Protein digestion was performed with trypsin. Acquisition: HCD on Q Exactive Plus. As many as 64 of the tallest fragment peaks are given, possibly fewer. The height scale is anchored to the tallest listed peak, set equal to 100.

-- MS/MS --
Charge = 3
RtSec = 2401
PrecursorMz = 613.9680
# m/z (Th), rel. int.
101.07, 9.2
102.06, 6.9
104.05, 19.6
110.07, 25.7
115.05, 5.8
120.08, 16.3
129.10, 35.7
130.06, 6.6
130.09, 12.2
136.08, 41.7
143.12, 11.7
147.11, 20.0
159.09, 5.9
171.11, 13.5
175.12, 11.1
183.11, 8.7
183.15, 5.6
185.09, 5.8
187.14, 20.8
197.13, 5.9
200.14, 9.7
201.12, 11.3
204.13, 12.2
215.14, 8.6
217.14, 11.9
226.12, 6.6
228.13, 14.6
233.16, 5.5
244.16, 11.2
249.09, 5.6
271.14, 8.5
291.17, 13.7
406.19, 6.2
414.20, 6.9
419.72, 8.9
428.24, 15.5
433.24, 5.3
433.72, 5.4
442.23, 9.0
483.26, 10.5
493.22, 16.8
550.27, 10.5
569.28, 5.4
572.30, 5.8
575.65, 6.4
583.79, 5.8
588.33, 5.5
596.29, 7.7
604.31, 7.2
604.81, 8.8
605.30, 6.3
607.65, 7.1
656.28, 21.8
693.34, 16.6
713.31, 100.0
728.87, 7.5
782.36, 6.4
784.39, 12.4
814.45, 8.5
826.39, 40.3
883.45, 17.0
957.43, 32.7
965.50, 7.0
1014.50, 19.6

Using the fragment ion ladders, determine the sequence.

In neutral form, the 3+ precursor at m/z 613.9680 has a mass of 1838.882 Da.

y series | from C-terminus | start H2O + H+ (19.018):
y1 147.11: +128.09 = K
y2 204.13: +57.02 = G
y3 291.17: +87.04 = S
y4 406.19: +115.02 = D
y5 493.22: +87.03 = S
y6 656.28: +163.06 = Y
y7 713.31: +57.03 = G
y8 826.39: +113.08 = L/I
y9 957.43: +131.04 = M
Subtract the last y ion from the whole peptide (MH+): 882.46 = an unread stretch

b ladder, starting at 1.007 for a proton, read from the N-terminus:
b2 228.13: +227.12 = possibly A + R, or L/I + N, or Q + V (order not shown)
b(n) 784.39: +556.26 = an unread stretch
b(n) 883.45: +99.06 = V
b(n) 1014.50: +131.05 = M

Partial sequence: <227.12><556.26>VMLGYSDSGK. Each L may be isoleucine.

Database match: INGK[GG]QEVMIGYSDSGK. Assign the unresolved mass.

227.12 Da is IN, whose residues add up to 227.127.
556.26 Da is GK[GG]QE, whose residues add up to 556.261.
Whole peptide: calculated 1838.883 Da, measured 1838.882.

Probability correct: 99%
Peak annotations: 713.31 (y7); 136.08 (Imm-Y); 826.39 (y8); 129.10 (y1-H2O); 957.43 (y9); 656.28 (y6); 147.11 (y1); 1014.50 (b8); 104.05 (Imm-M); 883.45 (b7); 493.22 (y5); 228.13 (b2); 291.17 (y3); 171.11 (internal IG); 784.39 (b6); 130.09 (y1-NH3); 204.13 (y2); 143.12 (internal IG-CO); 200.14 (a2); 101.07 (Imm-Q); 442.23 (b7^2); 102.06 (Imm-E); 406.19 (y4); 433.72 (b7-NH3^2)